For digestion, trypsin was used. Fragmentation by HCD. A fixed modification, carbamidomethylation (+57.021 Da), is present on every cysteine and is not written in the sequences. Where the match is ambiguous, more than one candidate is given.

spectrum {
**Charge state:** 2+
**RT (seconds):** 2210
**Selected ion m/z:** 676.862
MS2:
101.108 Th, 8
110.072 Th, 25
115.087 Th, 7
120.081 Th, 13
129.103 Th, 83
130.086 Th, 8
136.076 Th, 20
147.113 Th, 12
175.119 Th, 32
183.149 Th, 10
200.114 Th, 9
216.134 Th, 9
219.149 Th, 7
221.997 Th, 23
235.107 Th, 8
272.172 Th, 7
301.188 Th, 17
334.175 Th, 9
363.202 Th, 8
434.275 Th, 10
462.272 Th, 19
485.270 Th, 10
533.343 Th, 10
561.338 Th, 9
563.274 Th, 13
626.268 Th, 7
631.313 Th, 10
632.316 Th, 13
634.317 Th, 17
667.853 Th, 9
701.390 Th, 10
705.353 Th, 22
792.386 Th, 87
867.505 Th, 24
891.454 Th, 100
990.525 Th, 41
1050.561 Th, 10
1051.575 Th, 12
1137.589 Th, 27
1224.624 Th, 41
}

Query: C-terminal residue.
Arginine, written R.

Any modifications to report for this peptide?
None.

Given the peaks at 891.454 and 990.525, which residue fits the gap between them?
The gap is 99.071, which matches valine (V), residue mass 99.068.

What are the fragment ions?
y1 +R 175.119
y5 563.274
y6 +A 634.317
y7 +A 705.353
y8 +S 792.386
y9 +V 891.454
y10 +V 990.525
y11 +F 1137.589
y12 +S 1224.624
b2 +KS 216.134
b3 +F 363.202
b4 +V 462.272
b5 +V 561.338
a1 101.108
a4 434.275
a5 533.343
prec-H2O++ 667.853
int. SF 235.107
int. SFV 334.175
imm F 120.081

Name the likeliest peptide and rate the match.
KSFVVSAASATER - 99%

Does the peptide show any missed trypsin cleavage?
Count: 1. Location: after K1.

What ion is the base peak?
m/z: 891.454 | Ion: y9 | Description: the last 9 residues (VSAASATER), charge 1+